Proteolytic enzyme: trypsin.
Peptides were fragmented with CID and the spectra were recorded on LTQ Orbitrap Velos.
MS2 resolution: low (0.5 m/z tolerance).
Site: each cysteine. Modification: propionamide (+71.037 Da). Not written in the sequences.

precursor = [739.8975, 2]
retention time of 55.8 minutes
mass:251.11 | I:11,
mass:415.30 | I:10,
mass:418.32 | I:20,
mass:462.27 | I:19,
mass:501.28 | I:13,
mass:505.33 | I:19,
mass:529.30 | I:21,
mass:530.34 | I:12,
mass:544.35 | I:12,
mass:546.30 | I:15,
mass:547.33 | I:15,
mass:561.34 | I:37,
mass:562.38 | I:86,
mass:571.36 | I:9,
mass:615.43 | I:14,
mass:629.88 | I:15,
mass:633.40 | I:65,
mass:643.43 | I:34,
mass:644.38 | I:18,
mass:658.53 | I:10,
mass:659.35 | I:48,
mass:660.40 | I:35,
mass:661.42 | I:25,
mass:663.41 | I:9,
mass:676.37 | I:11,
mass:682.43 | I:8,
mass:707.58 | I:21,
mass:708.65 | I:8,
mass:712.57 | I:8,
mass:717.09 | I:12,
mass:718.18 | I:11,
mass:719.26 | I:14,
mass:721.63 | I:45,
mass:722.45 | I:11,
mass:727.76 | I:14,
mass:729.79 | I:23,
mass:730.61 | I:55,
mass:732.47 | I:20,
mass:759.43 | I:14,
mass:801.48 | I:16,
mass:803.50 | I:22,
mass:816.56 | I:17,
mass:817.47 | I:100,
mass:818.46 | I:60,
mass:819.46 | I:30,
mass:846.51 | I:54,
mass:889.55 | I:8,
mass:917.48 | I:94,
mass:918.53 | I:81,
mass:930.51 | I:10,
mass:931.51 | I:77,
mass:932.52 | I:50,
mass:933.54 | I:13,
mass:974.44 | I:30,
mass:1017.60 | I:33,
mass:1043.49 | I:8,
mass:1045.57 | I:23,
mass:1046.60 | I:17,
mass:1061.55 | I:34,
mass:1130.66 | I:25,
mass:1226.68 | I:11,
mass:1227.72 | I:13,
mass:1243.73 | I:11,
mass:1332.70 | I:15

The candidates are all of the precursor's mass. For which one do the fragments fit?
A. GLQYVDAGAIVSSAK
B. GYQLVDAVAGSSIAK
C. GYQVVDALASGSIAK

The peptide is GYQLVDAVAGSSIAK (B).

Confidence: 99%
Explained peaks: 418.32 -> y4, 462.27 -> b4, 505.33 -> y5, 544.35 -> b5-NH3 or y6-H2O, 561.34 -> b5, 562.38 -> y6, 615.43 -> y7-H2O, 629.88 -> y13^2, 633.40 -> y7, 659.35 -> b6-NH3, 676.37 -> b6, 730.61 -> p-H2O^2, 732.47 -> y8, 803.50 -> y9, 846.51 -> b8, 889.55 -> a9, 917.48 -> b9, 918.53 -> y10, 974.44 -> b10, 1017.60 -> y11, 1043.49 -> b11-H2O, 1061.55 -> b11, 1130.66 -> y12, 1243.73 -> b13-H2O, 1332.70 -> b14